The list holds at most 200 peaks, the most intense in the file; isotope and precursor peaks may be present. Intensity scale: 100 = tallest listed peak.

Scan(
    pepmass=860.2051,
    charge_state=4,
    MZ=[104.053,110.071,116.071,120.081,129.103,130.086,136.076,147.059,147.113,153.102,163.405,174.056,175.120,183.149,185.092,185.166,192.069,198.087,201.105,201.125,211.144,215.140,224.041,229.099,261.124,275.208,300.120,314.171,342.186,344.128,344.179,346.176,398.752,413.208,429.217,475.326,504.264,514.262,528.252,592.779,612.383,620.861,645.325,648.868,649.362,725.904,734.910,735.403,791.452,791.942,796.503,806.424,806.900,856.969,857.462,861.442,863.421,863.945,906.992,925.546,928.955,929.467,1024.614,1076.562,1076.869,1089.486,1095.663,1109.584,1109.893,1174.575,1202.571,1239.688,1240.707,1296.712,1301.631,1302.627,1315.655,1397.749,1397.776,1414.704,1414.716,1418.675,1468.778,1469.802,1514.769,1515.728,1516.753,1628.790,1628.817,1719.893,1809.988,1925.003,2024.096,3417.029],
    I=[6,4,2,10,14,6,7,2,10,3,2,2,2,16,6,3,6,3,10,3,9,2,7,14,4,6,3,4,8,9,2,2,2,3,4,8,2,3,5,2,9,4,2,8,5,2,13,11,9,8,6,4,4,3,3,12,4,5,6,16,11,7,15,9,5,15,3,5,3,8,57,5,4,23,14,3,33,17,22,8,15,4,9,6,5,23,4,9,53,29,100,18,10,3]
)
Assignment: LPSDVEEREFIVVDPMLATGGSAVEAIHSLKK
Match probability: 0.99
Elemental formula: C152H249N39O49S; Precursor mass error: +0.0 ppm; Intensity explained: 68%; Bond coverage: 22 of 31; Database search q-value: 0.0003; Protein match: Uracil phosphoribosyltransferase (upp, P39149); Location: 118-149; Organism: Bacillus subtilis; Precursor neutral mass: 3436.791 Da; Order taken from the database: L1-P2, S3-D4, V5-E9, G21-S22, A26-I27, S29-L30
Fragment ions: 1809.99 [y18]; 1202.57 [b10]; 1628.82 [b14]; 1315.66 [b11]; 1296.71 [y13]; 1397.78 [y14]; 1925.00 [y19]; 183.15 [a2]; 925.55 [y8]; 1024.61 [y9]; 1414.72 [b12]; 229.10 [internal-PM]; 129.10 [y1-H2O]; 734.91 [y15++]; 928.96 [b16++]; 201.11 [internal-PM-CO]; 120.08 [imm(F)]; 147.11 [y1]; 2024.10 [y20]; 791.45 [y16++]; 612.38 [y5]; 1076.56 [y30+++]; 211.14 [b2]; 344.13 [internal-DPM]; 1174.58 [a10]; 648.87 [y13++]; 475.33 [y4]; 342.19 [internal-PML]; 104.05 [imm(M)]; 185.09 [internal-PS]; 796.50 [y7]; 130.09 [y1-NH3]; 275.21 [y2]; 1239.69 [y12]; 528.25 [b9++]; 110.07 [imm(H)]; 314.17 [internal-VVD]; 1516.75 [b29-H2O++]; 514.26 [internal-VEER]; 413.21 [b4]; 201.13 [internal-SL]; 1095.66 [y10]; 300.12 [internal-PSD]; 856.97 [y17++]; 725.90 [y15-H2O++]; 592.78 [b10-H2O++]; 398.75 [y7++]

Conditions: Origin (species): Bacillus subtilis subsp. subtilis str. 168. Protease for the digest: trypsin. Mass spectrometer: Q Exactive.